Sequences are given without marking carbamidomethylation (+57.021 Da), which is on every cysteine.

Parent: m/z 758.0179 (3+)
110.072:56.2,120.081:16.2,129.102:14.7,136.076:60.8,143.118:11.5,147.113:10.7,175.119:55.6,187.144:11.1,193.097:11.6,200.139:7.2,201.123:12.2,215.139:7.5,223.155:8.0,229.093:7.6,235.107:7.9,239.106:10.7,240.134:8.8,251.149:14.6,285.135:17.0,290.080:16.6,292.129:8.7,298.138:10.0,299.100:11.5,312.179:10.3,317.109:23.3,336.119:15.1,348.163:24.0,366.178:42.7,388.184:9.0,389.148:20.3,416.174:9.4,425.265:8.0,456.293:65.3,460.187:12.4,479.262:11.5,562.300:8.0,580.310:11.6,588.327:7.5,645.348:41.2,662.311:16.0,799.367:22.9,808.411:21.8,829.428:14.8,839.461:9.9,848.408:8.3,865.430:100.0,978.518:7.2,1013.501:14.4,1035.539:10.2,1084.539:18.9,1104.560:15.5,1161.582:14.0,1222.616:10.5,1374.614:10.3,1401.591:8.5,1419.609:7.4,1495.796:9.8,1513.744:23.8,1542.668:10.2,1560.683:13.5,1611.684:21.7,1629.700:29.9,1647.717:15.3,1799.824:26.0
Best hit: FHFPCHEQTAAQLLGACER
Confidence: 0.45
Neutral mass: 2271.032 Da
Labelled peaks: imm. H 110.072, imm. F 120.081, y1 175.119, b2 285.135

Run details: Species listed for the study: Spodoptera frugiperda and Trichoplusia ni. The sample: strain: Sf21; material: cells; extract: tryptic peptides, high pH reversed-phase prefractionated; method: MaxQuant Andromeda peak list, HCD FTMS. Proteolytic enzyme: trypsin. Multiply charged fragments may be listed at their singly charged m/z, since the data were charge-deconvoluted.